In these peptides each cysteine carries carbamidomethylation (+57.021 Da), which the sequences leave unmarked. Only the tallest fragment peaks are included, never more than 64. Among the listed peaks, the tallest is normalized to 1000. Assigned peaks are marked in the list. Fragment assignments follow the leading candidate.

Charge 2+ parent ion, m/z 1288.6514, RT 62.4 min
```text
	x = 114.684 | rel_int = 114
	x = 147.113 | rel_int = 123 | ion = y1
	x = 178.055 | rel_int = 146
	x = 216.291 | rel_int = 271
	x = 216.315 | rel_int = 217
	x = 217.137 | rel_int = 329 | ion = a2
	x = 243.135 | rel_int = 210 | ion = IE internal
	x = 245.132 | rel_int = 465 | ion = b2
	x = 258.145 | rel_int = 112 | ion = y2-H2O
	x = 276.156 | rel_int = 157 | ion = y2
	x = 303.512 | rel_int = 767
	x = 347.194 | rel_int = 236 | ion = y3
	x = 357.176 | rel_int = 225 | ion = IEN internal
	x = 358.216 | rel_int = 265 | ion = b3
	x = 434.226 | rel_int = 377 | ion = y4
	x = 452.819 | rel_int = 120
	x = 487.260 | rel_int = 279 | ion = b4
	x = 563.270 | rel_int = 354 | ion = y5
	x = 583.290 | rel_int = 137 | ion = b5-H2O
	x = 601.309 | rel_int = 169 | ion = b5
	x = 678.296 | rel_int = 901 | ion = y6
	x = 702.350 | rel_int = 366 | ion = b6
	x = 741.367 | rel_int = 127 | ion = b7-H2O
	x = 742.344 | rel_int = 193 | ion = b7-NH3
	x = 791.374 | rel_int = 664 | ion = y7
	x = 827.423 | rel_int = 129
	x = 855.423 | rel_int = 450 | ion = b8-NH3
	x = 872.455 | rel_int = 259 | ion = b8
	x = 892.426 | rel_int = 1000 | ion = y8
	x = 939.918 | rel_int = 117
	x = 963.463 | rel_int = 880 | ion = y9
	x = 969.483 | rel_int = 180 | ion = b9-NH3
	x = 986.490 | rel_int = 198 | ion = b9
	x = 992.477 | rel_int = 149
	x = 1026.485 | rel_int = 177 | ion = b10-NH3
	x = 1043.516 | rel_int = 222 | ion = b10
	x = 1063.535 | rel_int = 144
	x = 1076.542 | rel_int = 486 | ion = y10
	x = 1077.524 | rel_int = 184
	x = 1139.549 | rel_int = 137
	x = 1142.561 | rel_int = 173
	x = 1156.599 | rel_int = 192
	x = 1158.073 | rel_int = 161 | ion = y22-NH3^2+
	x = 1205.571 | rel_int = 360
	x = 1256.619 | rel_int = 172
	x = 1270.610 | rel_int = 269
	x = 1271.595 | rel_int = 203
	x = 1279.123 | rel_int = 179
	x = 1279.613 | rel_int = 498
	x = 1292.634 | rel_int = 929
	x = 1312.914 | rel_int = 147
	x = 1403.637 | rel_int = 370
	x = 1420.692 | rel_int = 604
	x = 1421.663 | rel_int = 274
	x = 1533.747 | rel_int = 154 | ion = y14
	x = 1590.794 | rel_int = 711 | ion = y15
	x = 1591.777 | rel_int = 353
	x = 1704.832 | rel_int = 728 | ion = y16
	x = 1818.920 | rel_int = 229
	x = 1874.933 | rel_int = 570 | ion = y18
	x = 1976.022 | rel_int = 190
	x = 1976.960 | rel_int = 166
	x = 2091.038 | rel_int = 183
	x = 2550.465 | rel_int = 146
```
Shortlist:
- MLIENTGLNGTQIDLATLDESAEK (confidence 99%)
PTMs: none; Molecular formula: C108H182N28O42S; Calculated monoisotopic mass: 2575.2687 Da; Precursor mass error: +7.6 ppm; Backbone bonds with an ion: 18 of 23; Protein match: YugN family protein (KB449_15860, A0ABT6TIS2); Location: 1-24; Residues whose order the peaks leave open: M1-L2, G7-L8, T11-D14

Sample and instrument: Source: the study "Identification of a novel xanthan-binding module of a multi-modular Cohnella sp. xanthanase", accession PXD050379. The sample analysed here came from Cohnella sp. Sample conditions: strain: 56 VKM B-36720; genome: JAZDQE000000000; material: culture supernatant (secretome); extract: in-gel tryptic digest. Digestion of the proteins employed trypsin. Mass spectrometer: Q Exactive HF. Fragmentation method: HCD.